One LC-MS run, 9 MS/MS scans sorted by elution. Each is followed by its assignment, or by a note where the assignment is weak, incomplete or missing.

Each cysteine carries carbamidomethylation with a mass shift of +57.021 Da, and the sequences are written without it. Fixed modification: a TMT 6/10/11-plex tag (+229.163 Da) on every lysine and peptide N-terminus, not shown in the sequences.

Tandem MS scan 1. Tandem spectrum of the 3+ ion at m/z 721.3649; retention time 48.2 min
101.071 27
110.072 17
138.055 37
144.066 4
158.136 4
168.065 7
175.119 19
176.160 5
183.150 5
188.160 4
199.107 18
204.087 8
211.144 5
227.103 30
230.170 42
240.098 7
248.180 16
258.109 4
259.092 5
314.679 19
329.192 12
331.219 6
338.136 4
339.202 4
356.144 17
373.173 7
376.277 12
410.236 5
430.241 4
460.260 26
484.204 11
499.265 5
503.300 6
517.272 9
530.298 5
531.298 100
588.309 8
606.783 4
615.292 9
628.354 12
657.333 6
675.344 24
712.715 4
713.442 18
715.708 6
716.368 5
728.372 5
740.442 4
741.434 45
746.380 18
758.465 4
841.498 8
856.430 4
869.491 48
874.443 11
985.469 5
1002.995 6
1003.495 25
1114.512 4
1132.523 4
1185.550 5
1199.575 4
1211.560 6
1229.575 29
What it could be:
#1 TEAPIQPEEQASASM[+15.9949]TAR, low, 45%
Fragment annotation: 101.071 is immonium Q, 175.119 is y1, 230.170 is tag ion, 329.192 is y3-H2O, 331.219 is b1, 338.136 is int. PEE-H2O, 339.202 is int. PIQ, 356.144 is int. PEE, 410.236 is int. APIQ, 430.241 is y4-CH4SO, 460.260 is b2, 484.204 is int. QPEE, 503.300 is a3, 517.272 is y5-CH4SO, 531.298 is b3, 588.309 is y6-CH4SO, 628.354 is b4, 675.344 is y7-CH4SO, 713.442 is a5, 741.434 is b5, 746.380 is y8-CH4SO, 841.498 is a6, 869.491 is b6, 874.443 is y9-CH4SO, 1132.523 is y11-CH4SO, 1229.575 is y12-CH4SO

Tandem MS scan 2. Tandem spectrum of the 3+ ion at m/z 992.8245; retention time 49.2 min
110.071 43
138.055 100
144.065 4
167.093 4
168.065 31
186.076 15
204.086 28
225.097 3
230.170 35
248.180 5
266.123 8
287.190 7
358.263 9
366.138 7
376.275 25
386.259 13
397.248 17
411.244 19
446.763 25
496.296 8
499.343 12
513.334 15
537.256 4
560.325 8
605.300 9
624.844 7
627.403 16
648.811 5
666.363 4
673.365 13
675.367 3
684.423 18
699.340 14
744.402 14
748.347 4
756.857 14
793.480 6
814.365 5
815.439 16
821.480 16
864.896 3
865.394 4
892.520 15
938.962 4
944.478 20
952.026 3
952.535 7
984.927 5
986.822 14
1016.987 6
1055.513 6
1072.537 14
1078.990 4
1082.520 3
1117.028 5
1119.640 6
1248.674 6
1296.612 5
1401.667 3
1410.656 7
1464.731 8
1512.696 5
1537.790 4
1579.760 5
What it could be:
#1 GVLQGHAVQETDDTSHQEAACHK, very high, 99%
Fragment annotation: 110.071 is immonium H, 225.097 is int. SH, 230.170 is tag ion, 266.123 is int. HQ, 287.190 is b1, 358.263 is a2, 376.275 is y1, 386.259 is b2, 411.244 is b6²⁺, 446.763 is b7²⁺, 496.296 is b8²⁺, 499.343 is b3, 513.334 is y2, 560.325 is b9²⁺, 605.300 is y8²⁺, 624.844 is b10²⁺, 627.403 is b4, 648.811 is y9²⁺, 666.363 is b11-H2O²⁺, 673.365 is y3, 675.367 is b11²⁺, 684.423 is b5, 699.340 is y10²⁺, 744.402 is y4, 748.347 is y11-NH3²⁺, 756.857 is y11²⁺, 793.480 is a6, 814.365 is y12²⁺, 815.439 is y5, 821.480 is b6, 864.896 is y13²⁺, 865.394 is y13²⁺ iso1, 892.520 is b7, 944.478 is y6, 984.927 is y15-NH3²⁺, 986.822 is prec-H2O³⁺, 1016.987 is b17²⁺, 1055.513 is y7-NH3, 1072.537 is y7, 1117.028 is b19²⁺, 1119.640 is b9, 1248.674 is b10, 1296.612 is y9, 1512.696 is y11, 1579.760 is b13

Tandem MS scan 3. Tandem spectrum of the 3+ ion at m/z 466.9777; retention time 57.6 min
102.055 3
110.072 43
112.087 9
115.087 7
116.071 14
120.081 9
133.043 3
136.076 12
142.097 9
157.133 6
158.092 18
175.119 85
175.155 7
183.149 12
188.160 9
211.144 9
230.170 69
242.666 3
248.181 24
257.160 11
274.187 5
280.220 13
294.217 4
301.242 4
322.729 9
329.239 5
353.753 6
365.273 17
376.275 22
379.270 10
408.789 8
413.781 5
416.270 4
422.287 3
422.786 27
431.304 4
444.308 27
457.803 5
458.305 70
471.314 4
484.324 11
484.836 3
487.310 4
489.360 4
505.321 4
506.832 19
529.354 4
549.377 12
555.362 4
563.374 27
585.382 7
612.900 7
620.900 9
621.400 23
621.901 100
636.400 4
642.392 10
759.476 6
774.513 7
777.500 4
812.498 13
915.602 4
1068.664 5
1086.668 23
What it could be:
#1 KGLSAPIVR, very high, 99%
Fragment annotation: 112.087 is immonium R-NH3, 158.092 is y1-NH3, 175.119 is y1, 230.170 is tag ion, 242.666 is y4²⁺, 257.160 is y2-NH3, 274.187 is y2, 294.217 is b1²⁺, 322.729 is b2²⁺, 379.270 is b3²⁺, 413.781 is b4-H2O²⁺, 422.786 is b4²⁺, 458.305 is b5²⁺, 484.324 is y4, 506.832 is b6²⁺, 555.362 is y5, 563.374 is b7²⁺, 642.392 is y6, 812.498 is y8, 915.602 is b5

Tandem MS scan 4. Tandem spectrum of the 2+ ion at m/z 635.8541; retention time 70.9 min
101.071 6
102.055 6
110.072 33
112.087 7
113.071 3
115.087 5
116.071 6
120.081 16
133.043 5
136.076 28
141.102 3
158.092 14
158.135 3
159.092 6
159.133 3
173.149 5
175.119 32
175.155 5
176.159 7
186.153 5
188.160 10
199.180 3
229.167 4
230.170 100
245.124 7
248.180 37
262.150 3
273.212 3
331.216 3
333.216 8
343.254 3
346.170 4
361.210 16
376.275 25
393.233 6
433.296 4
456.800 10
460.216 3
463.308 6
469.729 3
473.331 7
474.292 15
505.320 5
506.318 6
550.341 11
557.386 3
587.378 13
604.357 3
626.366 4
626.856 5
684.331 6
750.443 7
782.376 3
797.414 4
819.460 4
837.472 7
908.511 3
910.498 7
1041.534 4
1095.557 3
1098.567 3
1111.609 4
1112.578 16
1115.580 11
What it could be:
#1 MLIYSATSR, moderate, 75%
Fragment annotation: 112.087 is immonium R-NH3, 136.076 is immonium Y, 158.092 is y1-NH3, 175.119 is y1, 230.170 is tag ion, 245.124 is y2-NH3, 262.150 is y2, 333.216 is a1, 346.170 is y3-NH3, 361.210 is b1, 474.292 is b2, 587.378 is b3, 684.331 is y6, 750.443 is b4, 797.414 is y7, 819.460 is b5-H2O, 837.472 is b5, 908.511 is b6, 910.498 is y8

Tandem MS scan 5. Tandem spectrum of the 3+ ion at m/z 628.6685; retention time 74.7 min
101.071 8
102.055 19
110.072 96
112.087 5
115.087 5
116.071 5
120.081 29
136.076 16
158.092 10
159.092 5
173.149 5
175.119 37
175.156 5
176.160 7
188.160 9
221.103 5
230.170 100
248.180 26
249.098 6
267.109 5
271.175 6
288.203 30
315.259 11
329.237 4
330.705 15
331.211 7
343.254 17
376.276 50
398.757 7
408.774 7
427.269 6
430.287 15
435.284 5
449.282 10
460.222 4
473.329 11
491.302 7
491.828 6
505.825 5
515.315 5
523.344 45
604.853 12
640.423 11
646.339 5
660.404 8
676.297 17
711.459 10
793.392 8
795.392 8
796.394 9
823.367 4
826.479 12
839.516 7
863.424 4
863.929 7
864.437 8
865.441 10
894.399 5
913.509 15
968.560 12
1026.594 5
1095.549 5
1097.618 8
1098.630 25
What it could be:
#1 EN[+0.9840]SDFAPFRVDK, moderate, 65%
Fragment annotation: 102.055 is immonium E, 112.087 is immonium R-NH3, 120.081 is immonium F, 230.170 is tag ion, 376.276 is y1, 491.302 is y2, 604.853 is y8²⁺, 676.297 is b4, 823.367 is b5, 894.399 is b6

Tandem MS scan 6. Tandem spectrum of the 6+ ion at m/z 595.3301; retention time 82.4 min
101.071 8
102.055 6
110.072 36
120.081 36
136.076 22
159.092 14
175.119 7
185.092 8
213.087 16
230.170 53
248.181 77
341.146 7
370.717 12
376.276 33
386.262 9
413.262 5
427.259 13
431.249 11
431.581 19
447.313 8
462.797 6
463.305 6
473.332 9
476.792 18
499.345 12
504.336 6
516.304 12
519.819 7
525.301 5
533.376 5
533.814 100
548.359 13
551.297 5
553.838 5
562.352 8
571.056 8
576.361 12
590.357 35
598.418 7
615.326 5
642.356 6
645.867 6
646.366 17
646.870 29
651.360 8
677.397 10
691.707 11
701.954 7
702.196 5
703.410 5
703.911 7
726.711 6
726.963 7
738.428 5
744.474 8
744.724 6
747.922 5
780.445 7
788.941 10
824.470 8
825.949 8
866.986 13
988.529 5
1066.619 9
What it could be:
#1 RPQELVNLLSDPDQGVEVTGHFETAKAR at M+2, moderate, 65%
Fragment annotation: 101.071 is immonium Q, 102.055 is immonium E, 110.072 is immonium H, 120.081 is immonium F, 175.119 is y1, 230.170 is tag ion, 341.146 is int. PDQ, 370.717 is b4²⁺, 427.259 is b5²⁺, 476.792 is b6²⁺, 525.301 is b7-NH3²⁺, 533.814 is b7²⁺, 590.357 is b8²⁺, 747.922 is b11²⁺, 1066.619 is b7

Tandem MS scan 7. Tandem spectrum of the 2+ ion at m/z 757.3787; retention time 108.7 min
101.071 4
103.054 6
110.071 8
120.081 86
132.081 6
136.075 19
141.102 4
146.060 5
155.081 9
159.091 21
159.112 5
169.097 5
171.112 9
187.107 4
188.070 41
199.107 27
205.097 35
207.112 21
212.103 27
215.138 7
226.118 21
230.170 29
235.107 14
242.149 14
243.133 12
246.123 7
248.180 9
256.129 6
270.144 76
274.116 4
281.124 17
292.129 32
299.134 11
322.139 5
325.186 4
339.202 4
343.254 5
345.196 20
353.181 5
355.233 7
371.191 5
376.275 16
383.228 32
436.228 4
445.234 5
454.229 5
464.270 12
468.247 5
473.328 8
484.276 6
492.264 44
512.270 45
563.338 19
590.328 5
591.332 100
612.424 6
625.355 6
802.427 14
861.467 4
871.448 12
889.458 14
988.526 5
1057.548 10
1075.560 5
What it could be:
#1 DFVPNSVSFSW, very high, 99%
Fragment annotation: 120.081 is immonium F, 159.091 is immonium W, 159.112 is int. SV-CO, 169.097 is int. SV-H2O, 187.107 is int. SV, 205.097 is y1, 207.112 is int. SF-CO, 212.103 is int. PN, 230.170 is tag ion, 235.107 is int. SF, 274.116 is y2-H2O, 281.124 is int. PNS-H2O, 292.129 is y2, 299.134 is int. PNS, 322.139 is int. SFS, 345.196 is b1, 464.270 is a2, 492.264 is b2, 563.338 is a3, 591.332 is b3, 802.427 is b5, 861.467 is a6, 871.448 is b6-H2O, 889.458 is b6, 988.526 is b7, 1057.548 is b8-H2O, 1075.560 is b8

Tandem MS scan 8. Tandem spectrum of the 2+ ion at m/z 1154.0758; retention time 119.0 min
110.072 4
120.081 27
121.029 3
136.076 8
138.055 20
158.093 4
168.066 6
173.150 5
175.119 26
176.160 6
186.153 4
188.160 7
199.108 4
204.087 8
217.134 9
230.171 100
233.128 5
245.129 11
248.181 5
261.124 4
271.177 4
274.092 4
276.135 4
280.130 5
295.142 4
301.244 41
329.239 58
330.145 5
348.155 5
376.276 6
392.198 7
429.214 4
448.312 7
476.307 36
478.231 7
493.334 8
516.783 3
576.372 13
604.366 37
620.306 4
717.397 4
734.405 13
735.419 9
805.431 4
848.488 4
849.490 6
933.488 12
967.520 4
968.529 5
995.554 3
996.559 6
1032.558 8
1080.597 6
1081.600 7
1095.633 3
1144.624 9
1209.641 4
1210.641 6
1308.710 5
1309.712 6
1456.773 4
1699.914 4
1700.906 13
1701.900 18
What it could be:
#1 FIEDAQVLYSSEAFPTNF, high, 85%
Fragment annotation: 120.081 is immonium F, 136.076 is immonium Y, 230.171 is tag ion, 280.130 is y2, 478.231 is y4, 805.431 is b5, 933.488 is b6, 1032.558 is b7, 1308.710 is b9, 1309.712 is b9 iso1

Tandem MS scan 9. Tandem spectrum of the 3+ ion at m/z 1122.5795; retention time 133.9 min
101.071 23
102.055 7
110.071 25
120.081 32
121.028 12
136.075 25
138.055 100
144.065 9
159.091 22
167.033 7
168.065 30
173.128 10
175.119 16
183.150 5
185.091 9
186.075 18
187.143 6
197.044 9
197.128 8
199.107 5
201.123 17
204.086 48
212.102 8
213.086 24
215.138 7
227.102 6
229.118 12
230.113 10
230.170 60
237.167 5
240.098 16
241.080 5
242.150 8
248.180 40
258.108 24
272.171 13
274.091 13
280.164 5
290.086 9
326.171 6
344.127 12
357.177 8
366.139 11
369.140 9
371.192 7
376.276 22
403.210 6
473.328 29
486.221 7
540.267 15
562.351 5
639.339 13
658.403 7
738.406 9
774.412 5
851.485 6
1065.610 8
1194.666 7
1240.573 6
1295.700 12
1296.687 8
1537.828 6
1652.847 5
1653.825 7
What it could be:
#1 QELTPDMLQEWLDELTETLLVVHMPR, high, 90%
Fragment annotation: 101.071 is immonium Q, 102.055 is immonium E, 110.071 is immonium H, 159.091 is immonium W, 175.119 is y1, 230.170 is tag ion, 272.171 is y2, 403.210 is y3, 540.267 is y4, 639.339 is y5, 738.406 is y6, 851.485 is y7, 1065.610 is y9, 1194.666 is y10, 1295.700 is y11, 1537.828 is y13, 1652.847 is y14

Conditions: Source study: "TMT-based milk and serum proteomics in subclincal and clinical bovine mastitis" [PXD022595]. Species of origin: Bos taurus. Naturally occurring bovine mastitis was studied by quantifying milk and serum proteome changes in healthy cows, cows with subclinical mastitis and cows with clinical mastitis. Samples from individual cows were TMT sixplex labelled together with a pooled internal standard and analysed by shotgun LC-MS/MS; these runs are the serum sets. BCA protein assay; 35 µg protein reduced (DTT), alkylated (IAA), acetone-precipitated, trypsin-digested; TMT sixplex labelling with pooled internal standard; DDA LC-MS/MS on Q Exactive. Sample details: material: serum. Protease used: trypsin. Instrument = Q Exactive.